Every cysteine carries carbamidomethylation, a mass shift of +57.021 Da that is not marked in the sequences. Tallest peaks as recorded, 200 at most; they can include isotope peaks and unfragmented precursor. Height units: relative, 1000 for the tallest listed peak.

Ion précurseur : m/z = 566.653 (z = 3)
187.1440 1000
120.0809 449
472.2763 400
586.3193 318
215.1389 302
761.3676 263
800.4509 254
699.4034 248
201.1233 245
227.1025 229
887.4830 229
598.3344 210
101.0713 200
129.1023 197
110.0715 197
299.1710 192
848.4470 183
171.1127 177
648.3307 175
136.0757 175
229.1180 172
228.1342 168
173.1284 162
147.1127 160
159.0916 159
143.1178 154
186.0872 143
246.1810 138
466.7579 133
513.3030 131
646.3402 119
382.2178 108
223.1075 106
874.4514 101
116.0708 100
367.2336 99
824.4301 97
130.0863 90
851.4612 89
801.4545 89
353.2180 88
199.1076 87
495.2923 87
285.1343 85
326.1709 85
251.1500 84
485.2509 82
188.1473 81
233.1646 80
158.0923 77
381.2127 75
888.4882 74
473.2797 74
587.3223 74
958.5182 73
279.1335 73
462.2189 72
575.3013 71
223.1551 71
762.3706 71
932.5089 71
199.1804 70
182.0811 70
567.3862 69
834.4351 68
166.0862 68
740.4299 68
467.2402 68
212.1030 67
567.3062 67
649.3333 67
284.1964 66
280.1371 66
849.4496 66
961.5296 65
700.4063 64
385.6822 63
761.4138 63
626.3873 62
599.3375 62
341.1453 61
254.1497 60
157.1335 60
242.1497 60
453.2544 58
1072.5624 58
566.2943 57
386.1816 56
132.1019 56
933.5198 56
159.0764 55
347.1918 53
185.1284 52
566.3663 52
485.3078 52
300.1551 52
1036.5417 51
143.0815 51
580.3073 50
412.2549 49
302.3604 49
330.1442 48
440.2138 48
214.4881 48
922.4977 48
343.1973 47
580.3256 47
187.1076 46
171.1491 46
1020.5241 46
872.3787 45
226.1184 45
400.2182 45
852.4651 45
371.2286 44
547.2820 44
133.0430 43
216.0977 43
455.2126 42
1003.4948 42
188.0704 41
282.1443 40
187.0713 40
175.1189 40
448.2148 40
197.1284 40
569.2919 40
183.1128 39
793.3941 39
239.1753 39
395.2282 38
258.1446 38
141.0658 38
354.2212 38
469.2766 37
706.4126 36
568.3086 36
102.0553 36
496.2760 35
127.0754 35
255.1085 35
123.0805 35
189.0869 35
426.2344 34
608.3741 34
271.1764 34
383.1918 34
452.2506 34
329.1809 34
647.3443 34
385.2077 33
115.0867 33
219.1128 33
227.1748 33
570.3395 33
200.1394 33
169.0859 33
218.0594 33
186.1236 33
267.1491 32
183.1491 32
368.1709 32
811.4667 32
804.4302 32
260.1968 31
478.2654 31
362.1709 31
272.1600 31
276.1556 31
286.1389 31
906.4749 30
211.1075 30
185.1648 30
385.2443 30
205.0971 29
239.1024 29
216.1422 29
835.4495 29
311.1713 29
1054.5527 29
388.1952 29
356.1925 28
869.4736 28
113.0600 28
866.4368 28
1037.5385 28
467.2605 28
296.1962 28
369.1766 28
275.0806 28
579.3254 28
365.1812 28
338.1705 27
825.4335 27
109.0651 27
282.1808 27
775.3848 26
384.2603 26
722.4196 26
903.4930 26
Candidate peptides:
1. TLQGLINASTINPEVK	99%
Modified residues: none | Backbone bonds with an ion: 13 of 15
Labelled peaks: 187.1440 [a2], 472.2763 [y4], 586.3193 [y5], 215.1389 [b2], 800.4509 [y7], 699.4034 [y6], 887.4830 [y8], 101.0713 [immonium Q], 129.1023 [y1-H2O], 299.1710 [int. LQG], 147.1127 [y1], 246.1810 [y2], 513.3030 [b5], 130.0863 [y1-NH3], 801.4545 [y7 M+1], 495.2923 [b5-H2O], 326.1709 [b3-NH3], 188.1473 [a2 M+1], 888.4882 [y8 M+1], 473.2797 [y4 M+1], 587.3223 [y5 M+1], 958.5182 [y9], 740.4299 [b7], 284.1964 [int. GLI], 700.4063 [y6 M+1], 626.3873 [b6], 341.1453 [int. NPE], 1072.5624 [y10], 485.3078 [a5], 412.2549 [int. LQGL], 440.2138 [int. NPEV], 343.1973 [b3], 400.2182 [b4], 197.1284 [b2-H2O], 569.2919 [y5-NH3], 102.0553 [immonium E], 496.2760 [b5-NH3], 426.2344 [int. TINP], 608.3741 [b6-H2O], 383.1918 [b4-NH3], 329.1809 [int. TIN], 811.4667 [b8], 216.1422 [b2 M+1], 311.1713 [int. TIN-H2O], 1054.5527 [y10-H2O], 869.4736 [y8-H2O], 722.4196 [b7-H2O]

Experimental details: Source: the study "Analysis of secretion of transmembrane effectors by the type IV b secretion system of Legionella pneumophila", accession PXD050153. Species: Legionella pneumophila. The proteins were cleaved with trypsin. The mass spectrometer used was Q Exactive, with HCD as the fragmentation method.